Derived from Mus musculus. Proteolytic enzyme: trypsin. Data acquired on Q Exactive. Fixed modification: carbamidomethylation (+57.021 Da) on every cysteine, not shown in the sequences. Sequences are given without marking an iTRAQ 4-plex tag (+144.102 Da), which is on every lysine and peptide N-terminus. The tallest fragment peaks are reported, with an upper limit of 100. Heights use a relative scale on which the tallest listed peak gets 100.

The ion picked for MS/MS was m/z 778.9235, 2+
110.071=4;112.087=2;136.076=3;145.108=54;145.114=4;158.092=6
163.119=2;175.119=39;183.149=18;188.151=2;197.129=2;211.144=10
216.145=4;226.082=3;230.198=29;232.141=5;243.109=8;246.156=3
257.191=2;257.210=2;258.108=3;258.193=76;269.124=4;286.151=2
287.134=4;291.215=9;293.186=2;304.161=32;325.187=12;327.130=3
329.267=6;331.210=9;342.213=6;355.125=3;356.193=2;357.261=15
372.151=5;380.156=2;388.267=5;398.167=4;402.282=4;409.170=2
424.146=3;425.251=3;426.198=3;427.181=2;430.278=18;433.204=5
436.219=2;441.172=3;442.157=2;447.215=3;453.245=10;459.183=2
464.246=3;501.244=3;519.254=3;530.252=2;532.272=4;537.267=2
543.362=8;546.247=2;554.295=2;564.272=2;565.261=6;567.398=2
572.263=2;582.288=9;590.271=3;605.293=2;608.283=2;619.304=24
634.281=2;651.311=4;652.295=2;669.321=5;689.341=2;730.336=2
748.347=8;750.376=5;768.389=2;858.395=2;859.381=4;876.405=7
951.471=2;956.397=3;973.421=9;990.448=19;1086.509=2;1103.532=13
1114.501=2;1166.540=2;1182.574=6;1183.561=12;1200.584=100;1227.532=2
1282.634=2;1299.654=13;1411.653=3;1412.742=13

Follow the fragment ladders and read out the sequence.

The 2+ precursor at m/z 778.9235 corresponds to a neutral mass of 1555.832 Da.

y ladder as read from the C-terminus, with water plus a proton (19.018) as the base:
y1 175.119: +156.101 = R
y2 304.161: +129.042 = E
y3 433.204: +129.043 = E
y4 532.272: +99.068 = V
y5 619.304: +87.032 = S
y6 748.347: +129.043 = E
y7 876.405: +128.058 = Q
y8 990.448: +114.043 = N
y9 1103.532: +113.084 = L/I
y10 1200.584: +97.052 = P
y11 1299.654: +99.070 = V
From: last y ion; to: whole peptide (MH+); difference: 257.19 = L/I with the terminal +144.10

Start at 1.007 (a proton) and follow the b series from the N-terminus:
b1 258.193: +257.186 = L/I with the terminal +144.10
b2 357.261: +99.068 = V
b4 567.398: +210.137 = perhaps L/I + P (order unknown)

The matched sequence, LVPLNQESVEER, has a theoretical mass of 1555.833 Da. These steps cannot tell L from I.

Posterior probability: 99%
Fragment ions: 175.12 y1, 304.16 y2, 433.20 y3, 532.27 y4, 619.30 y5, 748.35 y6, 876.41 y7, 990.45 y8, 1103.53 y9, 1200.58 y10, 1299.65 y11, 258.19 b1, 357.26 b2, 567.40 b4, 158.09 y1-NH3, 286.15 y2-H2O, 287.13 y2-NH3, 730.34 y6-H2O, 858.40 y7-H2O, 859.38 y7-NH3, 973.42 y8-NH3, 1086.51 y9-NH3, 1182.57 y10-H2O, 1183.56 y10-NH3, 1282.63 y11-NH3, 230.20 a1, 329.27 a2, 183.15 int. PL-CO, 197.13 int. VP, 211.14 int. PL, 243.11 int. NQ, 258.11 int. QE, 325.19 int. PLN, 356.19 int. LNQ, 372.15 int. NQE, 453.25 int. PLNQ, 459.18 int. NQES, 582.29 int. PLNQE, 669.32 int. PLNQES, 112.09 immonium R-NH3, 145.11 tag ion